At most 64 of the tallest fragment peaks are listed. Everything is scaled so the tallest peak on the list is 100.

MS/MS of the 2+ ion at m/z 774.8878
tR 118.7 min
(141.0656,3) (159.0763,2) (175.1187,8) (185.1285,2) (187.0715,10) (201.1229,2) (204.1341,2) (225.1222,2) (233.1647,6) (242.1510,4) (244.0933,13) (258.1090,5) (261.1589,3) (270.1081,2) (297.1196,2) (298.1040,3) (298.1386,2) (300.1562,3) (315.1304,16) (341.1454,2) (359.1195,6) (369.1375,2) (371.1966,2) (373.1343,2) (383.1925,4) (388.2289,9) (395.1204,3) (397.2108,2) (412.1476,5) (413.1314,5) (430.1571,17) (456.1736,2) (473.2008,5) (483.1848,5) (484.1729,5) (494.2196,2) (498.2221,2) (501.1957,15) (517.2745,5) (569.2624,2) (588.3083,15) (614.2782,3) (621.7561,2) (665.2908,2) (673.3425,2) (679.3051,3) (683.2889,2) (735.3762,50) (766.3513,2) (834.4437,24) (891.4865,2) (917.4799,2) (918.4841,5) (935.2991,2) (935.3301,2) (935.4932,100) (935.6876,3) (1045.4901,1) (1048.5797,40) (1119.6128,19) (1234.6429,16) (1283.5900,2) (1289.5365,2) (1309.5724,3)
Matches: {"ADQDAITVFAENVR": 0.99}
Modified residues: none
Chemical formula: C66H105N19O24
Calculated monoisotopic mass: 1547.7580 Da
Backbone bonds with an ion: 11 of 13
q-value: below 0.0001
Residues the ladder does not order: A1-D2, N12-V13
Assigned peaks: 159.0763 (a2) | 175.1187 (y1) | 185.1285 (internal AI) | 187.0715 (b2) | 201.1229 (internal TV) | 244.0933 (internal DQ) | 297.1196 (b3-18) | 298.1040 (b3-17) | 300.1562 (internal DAI) | 315.1304 (b3) | 359.1195 (internal DQD) | 388.2289 (y3) | 412.1476 (b4-18) | 413.1314 (b4-17) | 430.1571 (b4) | 473.2008 (a5) | 483.1848 (b5-18) | 484.1729 (b5-17) | 501.1957 (b5) | 517.2745 (y4) | 588.3083 (y5) | 614.2782 (b6) | 673.3425 (y12-17^2) | 735.3762 (y6) | 834.4437 (y7) | 917.4799 (y8-18) | 935.4932 (y8) | 1048.5797 (y9) | 1119.6128 (y10) | 1234.6429 (y11)

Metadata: Recorded for this sample: organism: Bdellovibrio bacteriovorus; material: cells; extract: whole cell extract; method: Q Exactive, HCD, 120 min gradient. The digest was prepared with trypsin. Spectra were acquired by HCD fragmentation.